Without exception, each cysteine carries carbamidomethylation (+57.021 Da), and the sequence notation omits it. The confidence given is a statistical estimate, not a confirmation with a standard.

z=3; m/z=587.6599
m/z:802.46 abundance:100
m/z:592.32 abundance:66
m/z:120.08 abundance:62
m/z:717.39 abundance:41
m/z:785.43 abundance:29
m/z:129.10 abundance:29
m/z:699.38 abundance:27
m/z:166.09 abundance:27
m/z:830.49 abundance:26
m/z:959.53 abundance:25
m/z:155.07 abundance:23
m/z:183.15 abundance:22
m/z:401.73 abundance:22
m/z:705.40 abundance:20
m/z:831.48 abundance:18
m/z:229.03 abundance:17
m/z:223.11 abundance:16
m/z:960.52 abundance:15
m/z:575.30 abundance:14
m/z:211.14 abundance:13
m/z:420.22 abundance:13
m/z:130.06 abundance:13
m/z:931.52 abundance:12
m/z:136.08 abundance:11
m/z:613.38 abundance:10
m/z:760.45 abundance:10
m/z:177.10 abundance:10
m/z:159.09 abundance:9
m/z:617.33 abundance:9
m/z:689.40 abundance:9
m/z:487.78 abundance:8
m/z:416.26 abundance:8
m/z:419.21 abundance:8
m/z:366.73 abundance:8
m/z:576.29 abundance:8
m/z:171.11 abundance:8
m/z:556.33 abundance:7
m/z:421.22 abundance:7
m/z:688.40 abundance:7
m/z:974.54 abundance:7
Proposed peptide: KGAYPLSIEPIGVRFN (90%)
Modified residues: none
Mass error: -2.4 ppm
Explained intensity: 66%
Neutral mass: 1759.958 Da
Interpreted peaks: 802.46 [y7]; 592.32 [y5]; 120.08 [b3-H2O^2+]; 717.39 [b7]; 785.43 [y7-NH3]; 699.38 [b7-H2O]; 830.49 [b8]; 959.53 [b9]; 183.15 [int PL-CO]; 401.73 [y7^2+]; 705.40 [y6]; 575.30 [y5-NH3]; 211.14 [int PL]; 420.22 [b4]; 931.52 [y8]; 136.08 [immonium Y]; 689.40 [a7]; 171.11 [int IG]

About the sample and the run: The sample material stems from Homo sapiens. Sample conditions: material: frontal cortex; clinical group: Alzheimer's disease. Protein cleavage by Lys-N. Spectra were acquired by HCD fragmentation; the instrument was Orbitrap Eclipse.